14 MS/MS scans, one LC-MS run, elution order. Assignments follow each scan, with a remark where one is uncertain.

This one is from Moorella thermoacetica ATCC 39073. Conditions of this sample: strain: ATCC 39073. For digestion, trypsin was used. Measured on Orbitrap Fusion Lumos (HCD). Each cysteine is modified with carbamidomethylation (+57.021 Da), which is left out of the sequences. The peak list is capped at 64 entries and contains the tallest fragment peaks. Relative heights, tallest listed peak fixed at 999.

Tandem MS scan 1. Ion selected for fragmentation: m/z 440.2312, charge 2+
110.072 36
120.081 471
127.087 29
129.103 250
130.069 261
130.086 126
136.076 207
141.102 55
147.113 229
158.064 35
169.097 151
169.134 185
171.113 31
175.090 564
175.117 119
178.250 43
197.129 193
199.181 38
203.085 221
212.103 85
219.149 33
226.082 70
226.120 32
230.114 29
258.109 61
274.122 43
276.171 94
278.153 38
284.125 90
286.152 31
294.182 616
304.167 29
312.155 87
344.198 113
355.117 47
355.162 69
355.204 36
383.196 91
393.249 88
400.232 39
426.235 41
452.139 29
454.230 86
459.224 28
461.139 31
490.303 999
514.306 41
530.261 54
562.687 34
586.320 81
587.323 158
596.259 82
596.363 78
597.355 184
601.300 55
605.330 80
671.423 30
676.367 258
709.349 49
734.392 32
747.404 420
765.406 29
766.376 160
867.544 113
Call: MAADPVFK isolated at M+1, probability 0.90
Fragment matches:
110.072 36 ?
120.081 471 Imm-F
127.087 29 ?
129.103 250 y1-H2O
130.069 261 ?
130.086 126 y1-NH3
136.076 207 ?
141.102 55 ?
147.113 229 y1
158.064 35 ?
169.097 151 ?
169.134 185 PV-CO internal
171.113 31 ?
175.090 564 a2
175.117 119 ?
178.250 43 ?
197.129 193 PV internal
199.181 38 ?
203.085 221 b2
212.103 85 ?
219.149 33 ?
226.082 70 ?
226.120 32 ?
230.114 29 ?
258.109 61 AAD internal
274.122 43 b3
276.171 94 y2-H2O
278.153 38 ?
284.125 90 ADP internal
286.152 31 ?
294.182 616 y2
304.167 29 ?
312.155 87 DPV internal
344.198 113 PVF internal
355.117 47 ?
355.162 69 AADP internal
355.204 36 ?
383.196 91 ADPV internal
393.249 88 y3
400.232 39 ?
426.235 41 ?
452.139 29 ?
454.230 86 ?
459.224 28 DPVF internal
461.139 31 ?
490.303 999 y4
514.306 41 ?
530.261 54 ?
562.687 34 ?
586.320 81 ?
587.323 158 y5-H2O
596.259 82 ?
596.363 78 ?
597.355 184 ?
601.300 55 ?
605.330 80 y5
671.423 30 ?
676.367 258 y6
709.349 49 ?
734.392 32 ?
747.404 420 y7
765.406 29 ?
766.376 160 ?
867.544 113 ?

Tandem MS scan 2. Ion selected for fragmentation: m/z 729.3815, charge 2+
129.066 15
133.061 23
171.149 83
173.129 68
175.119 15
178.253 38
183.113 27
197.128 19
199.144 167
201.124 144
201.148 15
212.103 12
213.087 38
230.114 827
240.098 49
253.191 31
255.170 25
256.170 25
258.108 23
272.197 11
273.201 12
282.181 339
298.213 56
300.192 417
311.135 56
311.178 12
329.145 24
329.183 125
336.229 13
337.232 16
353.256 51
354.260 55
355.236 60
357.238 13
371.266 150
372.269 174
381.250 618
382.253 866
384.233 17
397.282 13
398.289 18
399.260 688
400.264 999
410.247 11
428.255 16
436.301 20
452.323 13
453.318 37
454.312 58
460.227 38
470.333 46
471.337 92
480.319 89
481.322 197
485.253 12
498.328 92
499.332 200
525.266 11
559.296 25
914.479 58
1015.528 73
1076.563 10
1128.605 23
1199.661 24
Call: EQALTGQGLVGNNR isolated at M+1, probability 0.65; none of these, probability 0.35
Fragment matches:
129.066 15 ?
133.061 23 ?
171.149 83 ?
173.129 68 ?
175.119 15 y1
178.253 38 ?
183.113 27 ?
197.128 19 ?
199.144 167 ?
201.124 144 ?
201.148 15 ?
212.103 12 ?
213.087 38 ?
230.114 827 a2
240.098 49 b2-H2O
253.191 31 ?
255.170 25 ?
256.170 25 ?
258.108 23 b2
272.197 11 ?
273.201 12 ?
282.181 339 ?
298.213 56 ?
300.192 417 ?
311.135 56 b3-H2O
311.178 12 ?
329.145 24 b3
329.183 125 ?
336.229 13 ?
337.232 16 ?
353.256 51 ?
354.260 55 ?
355.236 60 ?
357.238 13 ?
371.266 150 ?
372.269 174 ?
381.250 618 ?
382.253 866 ?
384.233 17 ?
397.282 13 ?
398.289 18 ?
399.260 688 ?
400.264 999 ?
410.247 11 ?
428.255 16 ?
436.301 20 ?
452.323 13 ?
453.318 37 ?
454.312 58 ?
460.227 38 y4
470.333 46 ?
471.337 92 ?
480.319 89 ?
481.322 197 ?
485.253 12 ?
498.328 92 ?
499.332 200 ?
525.266 11 b5-H2O
559.296 25 y5
914.479 58 y9
1015.528 73 y10
1076.563 10 ?
1128.605 23 y11
1199.661 24 y12

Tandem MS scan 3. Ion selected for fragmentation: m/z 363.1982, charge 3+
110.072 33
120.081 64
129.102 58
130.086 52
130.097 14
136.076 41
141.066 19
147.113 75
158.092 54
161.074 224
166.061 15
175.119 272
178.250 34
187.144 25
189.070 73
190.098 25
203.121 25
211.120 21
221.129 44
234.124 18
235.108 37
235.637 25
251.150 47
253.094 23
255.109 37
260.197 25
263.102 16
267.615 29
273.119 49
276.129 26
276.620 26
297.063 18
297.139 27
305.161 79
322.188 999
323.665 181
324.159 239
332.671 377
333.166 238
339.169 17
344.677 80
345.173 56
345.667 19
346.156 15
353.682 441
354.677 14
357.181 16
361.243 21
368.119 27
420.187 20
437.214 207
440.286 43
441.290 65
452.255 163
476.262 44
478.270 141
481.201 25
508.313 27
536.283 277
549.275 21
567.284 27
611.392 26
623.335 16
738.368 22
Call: VLHDN(+0.98)FTIK, probability 0.90
Fragment matches:
110.072 33 Imm-H
120.081 64 Imm-F
129.102 58 y1-H2O
130.086 52 y1-NH3
130.097 14 ?
136.076 41 ?
141.066 19 ?
147.113 75 y1
158.092 54 ?
161.074 224 ?
166.061 15 ?
175.119 272 ?
178.250 34 ?
187.144 25 ?
189.070 73 ?
190.098 25 ?
203.121 25 ?
211.120 21 ?
221.129 44 ?
234.124 18 ?
235.108 37 ?
235.637 25 ?
251.150 47 ?
253.094 23 ?
255.109 37 ?
260.197 25 y2
263.102 16 ?
267.615 29 ?
273.119 49 ?
276.129 26 ?
276.620 26 ?
297.063 18 ?
297.139 27 ?
305.161 79 ?
322.188 999 ?
323.665 181 ?
324.159 239 ?
332.671 377 ?
333.166 238 ?
339.169 17 ?
344.677 80 ?
345.173 56 ?
345.667 19 ?
346.156 15 ?
353.682 441 ?
354.677 14 ?
357.181 16 ?
361.243 21 y3
368.119 27 ?
420.187 20 ?
437.214 207 ?
440.286 43 ?
441.290 65 ?
452.255 163 ?
476.262 44 ?
478.270 141 ?
481.201 25 ?
508.313 27 y4
536.283 277 ?
549.275 21 ?
567.284 27 ?
611.392 26 ?
623.335 16 y5
738.368 22 y6

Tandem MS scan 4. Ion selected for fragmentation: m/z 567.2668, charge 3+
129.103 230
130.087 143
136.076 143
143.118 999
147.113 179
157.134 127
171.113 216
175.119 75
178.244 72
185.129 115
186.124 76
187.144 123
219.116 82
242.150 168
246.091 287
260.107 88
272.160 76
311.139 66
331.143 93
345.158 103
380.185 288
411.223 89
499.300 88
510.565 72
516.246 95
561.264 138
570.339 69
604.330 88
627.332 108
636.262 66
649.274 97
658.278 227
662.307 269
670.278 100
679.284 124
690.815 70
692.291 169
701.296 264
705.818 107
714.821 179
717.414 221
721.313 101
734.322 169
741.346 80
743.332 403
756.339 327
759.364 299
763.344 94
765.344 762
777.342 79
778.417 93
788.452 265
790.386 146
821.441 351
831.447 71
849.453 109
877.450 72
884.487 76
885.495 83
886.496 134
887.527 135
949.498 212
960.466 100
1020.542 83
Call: GITIATAHVEYETEK and a calcium ion in place of two protons (+37.947 Da), position not fixed by the fragments, probability 0.40; none of these, probability 0.60
Fragment matches:
129.103 230 y1-H2O
130.087 143 y1-NH3
136.076 143 Imm-Y
143.118 999 a2
147.113 179 y1
157.134 127 ?
171.113 216 b2
175.119 75 ?
178.244 72 ?
185.129 115 ?
186.124 76 ?
187.144 123 ?
219.116 82 ?
242.150 168 ?
246.091 287 ?
260.107 88 ?
272.160 76 b3
311.139 66 ?
331.143 93 ?
345.158 103 ?
380.185 288 ?
411.223 89 ?
499.300 88 ?
510.565 72 y13+++
516.246 95 b10++
561.264 138 precursor-H2O+++
570.339 69 ?
604.330 88 ?
627.332 108 ?
636.262 66 ?
649.274 97 y11-H2O++
658.278 227 y11++
662.307 269 ?
670.278 100 ?
679.284 124 ?
690.815 70 ?
692.291 169 ?
701.296 264 ?
705.818 107 y12-H2O++
714.821 179 y12++
717.414 221 ?
721.313 101 ?
734.322 169 ?
741.346 80 ?
743.332 403 ?
756.339 327 y13-H2O++
759.364 299 ?
763.344 94 ?
765.344 762 y13++
777.342 79 b14++
778.417 93 ?
788.452 265 ?
790.386 146 ?
821.441 351 ?
831.447 71 ?
849.453 109 ?
877.450 72 ?
884.487 76 ?
885.495 83 ?
886.496 134 ?
887.527 135 ?
949.498 212 ?
960.466 100 ?
1020.542 83 ?

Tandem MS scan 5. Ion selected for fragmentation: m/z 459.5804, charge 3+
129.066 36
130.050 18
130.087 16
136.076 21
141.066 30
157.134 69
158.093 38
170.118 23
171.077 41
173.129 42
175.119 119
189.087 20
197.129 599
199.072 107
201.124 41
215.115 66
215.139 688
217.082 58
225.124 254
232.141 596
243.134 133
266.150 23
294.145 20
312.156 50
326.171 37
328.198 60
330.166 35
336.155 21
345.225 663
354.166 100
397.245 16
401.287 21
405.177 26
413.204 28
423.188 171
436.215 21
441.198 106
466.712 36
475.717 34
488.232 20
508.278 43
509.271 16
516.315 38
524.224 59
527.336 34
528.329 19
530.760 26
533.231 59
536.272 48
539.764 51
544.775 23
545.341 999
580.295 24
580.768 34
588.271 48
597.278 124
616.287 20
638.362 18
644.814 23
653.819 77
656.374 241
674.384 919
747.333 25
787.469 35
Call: KPDQYDLDLIR isolated at M+1, probability 0.55; none of these, probability 0.45
Fragment matches:
129.066 36 ?
130.050 18 ?
130.087 16 ?
136.076 21 Imm-Y
141.066 30 ?
157.134 69 ?
158.093 38 y1-NH3
170.118 23 ?
171.077 41 ?
173.129 42 ?
175.119 119 y1
189.087 20 ?
197.129 599 ?
199.072 107 ?
201.124 41 ?
215.115 66 ?
215.139 688 ?
217.082 58 ?
225.124 254 ?
232.141 596 ?
243.134 133 ?
266.150 23 ?
294.145 20 ?
312.156 50 ?
326.171 37 ?
328.198 60 ?
330.166 35 ?
336.155 21 ?
345.225 663 ?
354.166 100 ?
397.245 16 ?
401.287 21 y3
405.177 26 ?
413.204 28 ?
423.188 171 ?
436.215 21 ?
441.198 106 ?
466.712 36 ?
475.717 34 ?
488.232 20 ?
508.278 43 ?
509.271 16 y8-H2O++
516.315 38 y4
524.224 59 ?
527.336 34 ?
528.329 19 ?
530.760 26 ?
533.231 59 ?
536.272 48 ?
539.764 51 ?
544.775 23 ?
545.341 999 ?
580.295 24 ?
580.768 34 ?
588.271 48 ?
597.278 124 ?
616.287 20 ?
638.362 18 ?
644.814 23 ?
653.819 77 ?
656.374 241 ?
674.384 919 ?
747.333 25 b6
787.469 35 ?

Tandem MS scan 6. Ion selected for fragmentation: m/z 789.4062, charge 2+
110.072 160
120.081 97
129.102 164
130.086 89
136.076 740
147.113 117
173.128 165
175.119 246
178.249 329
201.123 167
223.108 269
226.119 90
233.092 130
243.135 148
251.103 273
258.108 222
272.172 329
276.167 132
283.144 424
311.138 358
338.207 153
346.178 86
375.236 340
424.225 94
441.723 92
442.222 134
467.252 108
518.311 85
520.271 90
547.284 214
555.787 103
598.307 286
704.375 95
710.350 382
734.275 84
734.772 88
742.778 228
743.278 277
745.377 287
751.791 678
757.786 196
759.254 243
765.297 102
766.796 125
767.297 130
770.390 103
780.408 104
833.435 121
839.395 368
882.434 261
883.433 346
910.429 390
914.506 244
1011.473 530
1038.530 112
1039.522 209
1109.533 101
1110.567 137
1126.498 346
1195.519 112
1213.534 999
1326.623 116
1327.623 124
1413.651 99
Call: AGEYLEPLHAVYSK isolated at M+1, probability 0.25; none of these, probability 0.75
Fragment matches:
110.072 160 Imm-H
120.081 97 ?
129.102 164 y1-H2O
130.086 89 y1-NH3
136.076 740 Imm-Y
147.113 117 y1
173.128 165 ?
175.119 246 ?
178.249 329 ?
201.123 167 ?
223.108 269 ?
226.119 90 ?
233.092 130 ?
243.135 148 ?
251.103 273 ?
258.108 222 b3
272.172 329 ?
276.167 132 ?
283.144 424 ?
311.138 358 ?
338.207 153 ?
346.178 86 ?
375.236 340 ?
424.225 94 ?
441.723 92 ?
442.222 134 ?
467.252 108 ?
518.311 85 ?
520.271 90 ?
547.284 214 ?
555.787 103 ?
598.307 286 ?
704.375 95 y6
710.350 382 ?
734.275 84 ?
734.772 88 ?
742.778 228 ?
743.278 277 ?
745.377 287 ?
751.791 678 ?
757.786 196 ?
759.254 243 ?
765.297 102 ?
766.796 125 ?
767.297 130 ?
770.390 103 ?
780.408 104 ?
833.435 121 ?
839.395 368 ?
882.434 261 ?
883.433 346 ?
910.429 390 ?
914.506 244 y8
1011.473 530 ?
1038.530 112 ?
1039.522 209 ?
1109.533 101 ?
1110.567 137 ?
1126.498 346 ?
1195.519 112 ?
1213.534 999 ?
1326.623 116 ?
1327.623 124 ?
1413.651 99 ?

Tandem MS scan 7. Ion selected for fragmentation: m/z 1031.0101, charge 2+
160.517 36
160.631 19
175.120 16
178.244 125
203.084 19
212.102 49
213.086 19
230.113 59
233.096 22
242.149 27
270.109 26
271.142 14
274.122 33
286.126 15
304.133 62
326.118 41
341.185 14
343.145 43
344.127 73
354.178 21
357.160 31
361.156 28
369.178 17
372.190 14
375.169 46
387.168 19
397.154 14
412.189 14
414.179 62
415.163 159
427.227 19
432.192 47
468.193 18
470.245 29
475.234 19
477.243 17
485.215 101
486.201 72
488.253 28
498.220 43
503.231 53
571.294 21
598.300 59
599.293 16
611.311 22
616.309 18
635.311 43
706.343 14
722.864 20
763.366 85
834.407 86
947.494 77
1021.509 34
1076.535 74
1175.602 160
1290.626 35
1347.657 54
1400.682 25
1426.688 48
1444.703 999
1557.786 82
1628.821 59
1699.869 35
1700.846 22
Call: QTMAALPGDVEIAGAGTTGSGR isolated at M+1, probability 0.99
Fragment matches:
160.517 36 ?
160.631 19 ?
175.120 16 y1
178.244 125 ?
203.084 19 MA internal
212.102 49 b2-H2O
213.086 19 b2-NH3
230.113 59 b2
233.096 22 TM internal
242.149 27 IAG internal
270.109 26 PGD internal
271.142 14 ?
274.122 33 MAA internal
286.126 15 ?
304.133 62 TMA internal
326.118 41 ?
341.185 14 ?
343.145 43 b3-H2O
344.127 73 b3-NH3
354.178 21 ?
357.160 31 ?
361.156 28 b3
369.178 17 PGDV internal
372.190 14 ?
375.169 46 TMAA internal
387.168 19 ?
397.154 14 ?
412.189 14 ?
414.179 62 b4-H2O
415.163 159 b4-NH3
427.227 19 ?
432.192 47 b4
468.193 18 ?
470.245 29 ?
475.234 19 a5
477.243 17 y5
485.215 101 b5-H2O
486.201 72 b5-NH3
488.253 28 ?
498.220 43 PGDVE internal
503.231 53 b5
571.294 21 ?
598.300 59 b6-H2O
599.293 16 b6-NH3
611.311 22 ?
616.309 18 b6
635.311 43 y7
706.343 14 y8
722.864 20 y16++
763.366 85 y9
834.407 86 y10
947.494 77 y11
1021.509 34 precursor-H2O++
1076.535 74 y12
1175.602 160 y13
1290.626 35 y14
1347.657 54 y15
1400.682 25 ?
1426.688 48 y16-H2O
1444.703 999 y16
1557.786 82 y17
1628.821 59 y18
1699.869 35 y19
1700.846 22 ?

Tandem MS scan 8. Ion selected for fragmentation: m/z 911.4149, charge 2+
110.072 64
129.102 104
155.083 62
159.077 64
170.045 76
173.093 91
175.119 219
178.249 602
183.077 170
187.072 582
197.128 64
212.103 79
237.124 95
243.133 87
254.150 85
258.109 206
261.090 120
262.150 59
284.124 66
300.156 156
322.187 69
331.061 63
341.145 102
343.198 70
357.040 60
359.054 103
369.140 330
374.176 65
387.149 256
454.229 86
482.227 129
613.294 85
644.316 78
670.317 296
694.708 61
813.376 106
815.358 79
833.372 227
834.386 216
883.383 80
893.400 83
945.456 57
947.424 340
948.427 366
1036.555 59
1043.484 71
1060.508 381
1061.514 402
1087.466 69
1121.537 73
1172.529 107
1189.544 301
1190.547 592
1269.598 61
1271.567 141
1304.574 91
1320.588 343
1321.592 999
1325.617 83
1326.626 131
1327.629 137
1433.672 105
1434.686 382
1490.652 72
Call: EAGEIMELNYGSTYSR isolated at M+2, probability 0.99
Fragment matches:
110.072 64 ?
129.102 104 ?
155.083 62 ?
159.077 64 ?
170.045 76 ?
173.093 91 a2
175.119 219 y1
178.249 602 ?
183.077 170 b2-H2O
187.072 582 ?
197.128 64 ?
212.103 79 ?
237.124 95 ?
243.133 87 ?
254.150 85 ?
258.109 206 b3
261.090 120 ?
262.150 59 y2
284.124 66 ?
300.156 156 GEI internal
322.187 69 ?
331.061 63 ?
341.145 102 ?
343.198 70 ?
357.040 60 ?
359.054 103 ?
369.140 330 b4-H2O
374.176 65 EIM internal
387.149 256 b4
454.229 86 ?
482.227 129 b5-H2O
613.294 85 y5
644.316 78 ?
670.317 296 y6
694.708 61 ?
813.376 106 ?
815.358 79 y7-H2O
833.372 227 y7
834.386 216 ?
883.383 80 ?
893.400 83 ?
945.456 57 ?
947.424 340 y8
948.427 366 y8 13C
1036.555 59 ?
1043.484 71 y9-NH3
1060.508 381 y9
1061.514 402 y9 13C
1087.466 69 ?
1121.537 73 ?
1172.529 107 y10-NH3
1189.544 301 y10
1190.547 592 y10 13C
1269.598 61 ?
1271.567 141 ?
1304.574 91 ?
1320.588 343 y11
1321.592 999 y11 13C
1325.617 83 ?
1326.626 131 ?
1327.629 137 ?
1433.672 105 y12
1434.686 382 y12 13C
1490.652 72 ?

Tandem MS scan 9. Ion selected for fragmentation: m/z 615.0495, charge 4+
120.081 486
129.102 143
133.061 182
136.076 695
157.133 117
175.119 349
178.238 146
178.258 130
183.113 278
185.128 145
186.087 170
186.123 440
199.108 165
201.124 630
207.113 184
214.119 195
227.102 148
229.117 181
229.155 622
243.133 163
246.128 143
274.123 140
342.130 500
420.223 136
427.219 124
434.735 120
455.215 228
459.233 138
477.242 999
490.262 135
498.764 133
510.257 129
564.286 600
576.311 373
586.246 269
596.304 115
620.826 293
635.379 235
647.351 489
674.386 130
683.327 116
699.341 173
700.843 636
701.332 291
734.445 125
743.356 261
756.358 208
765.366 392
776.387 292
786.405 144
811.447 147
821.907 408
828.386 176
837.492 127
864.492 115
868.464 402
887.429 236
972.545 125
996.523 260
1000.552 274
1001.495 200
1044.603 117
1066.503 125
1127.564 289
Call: EVPEDLMLECIMQGHEEIKR isolated at M+1, probability 0.99
Fragment matches:
120.081 486 ?
129.102 143 ?
133.061 182 ?
136.076 695 ?
157.133 117 ?
175.119 349 y1
178.238 146 ?
178.258 130 ?
183.113 278 ?
185.128 145 ?
186.087 170 ?
186.123 440 ?
199.108 165 ?
201.124 630 a2
207.113 184 ?
214.119 195 ?
227.102 148 ?
229.117 181 b2
229.155 622 ?
243.133 163 ?
246.128 143 ?
274.123 140 ?
342.130 500 PED internal
420.223 136 ?
427.219 124 a4
434.735 120 y7++
455.215 228 b4
459.233 138 ?
477.242 999 ?
490.262 135 ?
498.764 133 y8++
510.257 129 ?
564.286 600 y9++
576.311 373 ?
586.246 269 ?
596.304 115 ?
620.826 293 y10++
635.379 235 ?
647.351 489 ?
674.386 130 y5
683.327 116 b6
699.341 173 PEDLML internal
700.843 636 y11++
701.332 291 ?
734.445 125 ?
743.356 261 y18+++
756.358 208 y12-H2O++
765.366 392 y12++
776.387 292 y19+++
786.405 144 ?
811.447 147 y6
821.907 408 y13++
828.386 176 ?
837.492 127 ?
864.492 115 ?
868.464 402 y7
887.429 236 y14++
972.545 125 ?
996.523 260 y8
1000.552 274 ?
1001.495 200 y16++
1044.603 117 ?
1066.503 125 ?
1127.564 289 y9

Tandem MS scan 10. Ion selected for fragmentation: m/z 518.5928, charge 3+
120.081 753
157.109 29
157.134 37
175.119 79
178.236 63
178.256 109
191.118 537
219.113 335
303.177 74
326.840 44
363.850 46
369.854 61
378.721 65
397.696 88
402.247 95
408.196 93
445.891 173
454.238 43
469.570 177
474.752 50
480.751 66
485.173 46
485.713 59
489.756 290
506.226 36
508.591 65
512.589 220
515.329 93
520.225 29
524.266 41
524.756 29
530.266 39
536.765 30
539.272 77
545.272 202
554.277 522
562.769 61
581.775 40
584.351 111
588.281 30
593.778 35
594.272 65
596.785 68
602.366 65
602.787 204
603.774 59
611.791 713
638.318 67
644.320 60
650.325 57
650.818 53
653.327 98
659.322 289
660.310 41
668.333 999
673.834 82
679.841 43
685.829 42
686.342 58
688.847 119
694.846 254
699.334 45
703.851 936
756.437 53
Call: no reliable match

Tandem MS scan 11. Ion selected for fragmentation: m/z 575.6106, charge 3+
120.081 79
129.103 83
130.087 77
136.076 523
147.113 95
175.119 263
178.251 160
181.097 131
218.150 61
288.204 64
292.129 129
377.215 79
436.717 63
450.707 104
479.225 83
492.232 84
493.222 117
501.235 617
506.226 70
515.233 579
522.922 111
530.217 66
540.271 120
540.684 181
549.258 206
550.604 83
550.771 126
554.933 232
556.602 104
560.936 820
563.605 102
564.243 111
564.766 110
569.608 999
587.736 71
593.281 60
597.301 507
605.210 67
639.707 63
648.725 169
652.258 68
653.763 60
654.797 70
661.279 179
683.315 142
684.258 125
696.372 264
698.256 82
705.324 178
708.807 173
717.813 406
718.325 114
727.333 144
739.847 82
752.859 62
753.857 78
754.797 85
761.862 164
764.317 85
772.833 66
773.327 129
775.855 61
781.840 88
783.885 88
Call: GTITTIFQEVGYTTR with a calcium ion in place of two protons (+37.947 Da); the site is not settled, probability 0.90
Fragment matches:
120.081 79 Imm-F
129.103 83 ?
130.087 77 ?
136.076 523 Imm-Y
147.113 95 ?
175.119 263 y1
178.251 160 ?
181.097 131 ?
218.150 61 ?
288.204 64 ?
292.129 129 ?
377.215 79 y3
436.717 63 ?
450.707 104 ?
479.225 83 ?
492.232 84 ?
493.222 117 ?
501.235 617 ?
506.226 70 ?
515.233 579 ?
522.922 111 y13+++
530.217 66 ?
540.271 120 y4
540.684 181 ?
549.258 206 ?
550.604 83 ?
550.771 126 ?
554.933 232 ?
556.602 104 y14+++
560.936 820 ?
563.605 102 ?
564.243 111 ?
564.766 110 ?
569.608 999 precursor-H2O+++
587.736 71 ?
593.281 60 ?
597.301 507 y5
605.210 67 ?
639.707 63 ?
648.725 169 ?
652.258 68 ?
653.763 60 ?
654.797 70 ?
661.279 179 ?
683.315 142 ?
684.258 125 ?
696.372 264 y6
698.256 82 ?
705.324 178 ?
708.807 173 ?
717.813 406 ?
718.325 114 y12-H2O++
727.333 144 y12++
739.847 82 ?
752.859 62 ?
753.857 78 ?
754.797 85 ?
761.862 164 ?
764.317 85 ?
772.833 66 ?
773.327 129 ?
775.855 61 ?
781.840 88 ?
783.885 88 y13++

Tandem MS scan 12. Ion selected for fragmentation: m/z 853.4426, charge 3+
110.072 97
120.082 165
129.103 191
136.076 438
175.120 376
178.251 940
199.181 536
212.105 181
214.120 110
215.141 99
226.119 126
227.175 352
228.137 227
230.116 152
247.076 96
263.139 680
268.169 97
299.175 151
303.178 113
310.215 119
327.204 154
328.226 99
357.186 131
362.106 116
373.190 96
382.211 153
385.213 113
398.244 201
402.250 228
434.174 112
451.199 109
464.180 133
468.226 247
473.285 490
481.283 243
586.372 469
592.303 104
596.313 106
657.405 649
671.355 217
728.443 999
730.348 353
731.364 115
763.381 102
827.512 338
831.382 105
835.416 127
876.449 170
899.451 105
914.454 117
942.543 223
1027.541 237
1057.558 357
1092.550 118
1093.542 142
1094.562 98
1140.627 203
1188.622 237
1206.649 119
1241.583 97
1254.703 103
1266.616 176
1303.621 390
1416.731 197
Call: ILTQQEADKLIDMDDVAAIAVQR isolated at M+2, probability 0.85; none of these, probability 0.15
Fragment matches:
110.072 97 ?
120.082 165 ?
129.103 191 ?
136.076 438 ?
175.120 376 y1
178.251 940 ?
199.181 536 a2
212.105 181 TQ-H2O internal
214.120 110 ?
215.141 99 LT internal
226.119 126 ?
227.175 352 b2
228.137 227 VQ internal
230.116 152 TQ internal
247.076 96 DM internal
263.139 680 ?
268.169 97 ?
299.175 151 AVQ internal
303.178 113 y2
310.215 119 b3-H2O
327.204 154 AAIA internal
328.226 99 b3
357.186 131 ?
362.106 116 DMD internal
373.190 96 ?
382.211 153 ?
385.213 113 y3-NH3
398.244 201 ?
402.250 228 y3
434.174 112 ?
451.199 109 ?
464.180 133 ?
468.226 247 ?
473.285 490 y4
481.283 243 ?
586.372 469 y5
592.303 104 ?
596.313 106 ?
657.405 649 y6
671.355 217 ?
728.443 999 y7
730.348 353 ?
731.364 115 ?
763.381 102 ?
827.512 338 y8
831.382 105 ?
835.416 127 ?
876.449 170 ?
899.451 105 b8
914.454 117 ?
942.543 223 y9
1027.541 237 b9
1057.558 357 y10
1092.550 118 ?
1093.542 142 ?
1094.562 98 ?
1140.627 203 b10
1188.622 237 y11
1206.649 119 ?
1241.583 97 ?
1254.703 103 ?
1266.616 176 ?
1303.621 390 y12
1416.731 197 y13

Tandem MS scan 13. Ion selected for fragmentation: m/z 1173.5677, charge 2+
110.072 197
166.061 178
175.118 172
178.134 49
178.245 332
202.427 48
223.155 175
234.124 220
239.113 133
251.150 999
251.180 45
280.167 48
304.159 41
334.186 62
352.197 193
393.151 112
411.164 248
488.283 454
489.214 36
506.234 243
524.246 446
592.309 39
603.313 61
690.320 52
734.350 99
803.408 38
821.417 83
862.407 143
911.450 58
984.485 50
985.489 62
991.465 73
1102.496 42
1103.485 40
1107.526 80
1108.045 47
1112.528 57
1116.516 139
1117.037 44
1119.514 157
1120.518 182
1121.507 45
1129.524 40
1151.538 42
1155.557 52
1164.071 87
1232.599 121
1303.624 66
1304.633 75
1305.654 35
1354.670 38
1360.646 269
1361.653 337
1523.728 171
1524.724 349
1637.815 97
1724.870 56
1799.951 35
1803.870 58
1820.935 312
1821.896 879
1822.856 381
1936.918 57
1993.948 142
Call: LHTGDPSLYGAIQEQMDALER isolated at M+2, probability 0.95
Fragment matches:
110.072 197 Imm-H
166.061 178 ?
175.118 172 y1
178.134 49 ?
178.245 332 ?
202.427 48 ?
223.155 175 a2
234.124 220 ?
239.113 133 HT internal
251.150 999 b2
251.180 45 ?
280.167 48 ?
304.159 41 y2
334.186 62 b3-H2O
352.197 193 b3
393.151 112 ?
411.164 248 HTGD internal
488.283 454 y4
489.214 36 ?
506.234 243 b5-H2O
524.246 446 b5
592.309 39 ?
603.313 61 y5
690.320 52 b7-H2O
734.350 99 y6
803.408 38 b8-H2O
821.417 83 b8
862.407 143 y7
911.450 58 ?
984.485 50 b9
985.489 62 b9 13C
991.465 73 y8
1102.496 42 y9-NH3
1103.485 40 ?
1107.526 80 y20-NH3++
1108.045 47 ?
1112.528 57 b11
1116.516 139 ?
1117.037 44 ?
1119.514 157 y9
1120.518 182 y9 13C
1121.507 45 ?
1129.524 40 ?
1151.538 42 ?
1155.557 52 ?
1164.071 87 precursor-NH3++
1232.599 121 y10
1303.624 66 y11
1304.633 75 y11 13C
1305.654 35 ?
1354.670 38 ?
1360.646 269 y12
1361.653 337 y12 13C
1523.728 171 y13
1524.724 349 y13 13C
1637.815 97 ?
1724.870 56 ?
1799.951 35 ?
1803.870 58 y16-NH3
1820.935 312 ?
1821.896 879 ?
1822.856 381 ?
1936.918 57 ?
1993.948 142 ?

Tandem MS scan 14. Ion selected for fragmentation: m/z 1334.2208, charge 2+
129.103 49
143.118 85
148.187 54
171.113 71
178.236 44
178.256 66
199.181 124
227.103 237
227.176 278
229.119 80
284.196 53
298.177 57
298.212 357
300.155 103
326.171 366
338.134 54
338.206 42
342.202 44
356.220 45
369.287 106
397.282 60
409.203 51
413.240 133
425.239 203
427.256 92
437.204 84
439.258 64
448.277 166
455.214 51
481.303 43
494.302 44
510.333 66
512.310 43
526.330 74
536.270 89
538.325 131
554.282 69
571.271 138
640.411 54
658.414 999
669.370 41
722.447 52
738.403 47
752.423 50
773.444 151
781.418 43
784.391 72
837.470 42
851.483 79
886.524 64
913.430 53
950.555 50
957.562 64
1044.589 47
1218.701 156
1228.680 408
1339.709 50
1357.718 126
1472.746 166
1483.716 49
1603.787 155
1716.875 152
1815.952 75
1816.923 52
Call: LLAVEPEVVLMDEPSSALDPISTLK isolated at M+1, probability 0.99
Fragment matches:
129.103 49 y1-H2O
143.118 85 AV-CO internal
148.187 54 ?
171.113 71 AV internal
178.236 44 ?
178.256 66 ?
199.181 124 a2
227.103 237 EP internal
227.176 278 b2
229.119 80 VE internal
284.196 53 LAV internal
298.177 57 PIS internal
298.212 357 b3
300.155 103 AVE internal
326.171 366 VEP internal
338.134 54 ?
338.206 42 ?
342.202 44 ?
356.220 45 ?
369.287 106 a4
397.282 60 b4
409.203 51 ?
413.240 133 LAVE internal
425.239 203 PEVV internal
427.256 92 ?
437.204 84 ?
439.258 64 LDPI internal
448.277 166 y4
455.214 51 VEPE internal
481.303 43 ?
494.302 44 ?
510.333 66 ?
512.310 43 PISTL internal
526.330 74 b5
536.270 89 ?
538.325 131 PEVVL internal
554.282 69 ?
571.271 138 PSSALD internal
640.411 54 y6-H2O
658.414 999 y6
669.370 41 ?
722.447 52 ?
738.403 47 ?
752.423 50 b7
773.444 151 y7
781.418 43 ?
784.391 72 ?
837.470 42 ?
851.483 79 b8
886.524 64 y8
913.430 53 ?
950.555 50 b9
957.562 64 y9
1044.589 47 y10
1218.701 156 ?
1228.680 408 y12
1339.709 50 y13-H2O
1357.718 126 y13
1472.746 166 y14
1483.716 49 ?
1603.787 155 y15
1716.875 152 y16
1815.952 75 y17
1816.923 52 ?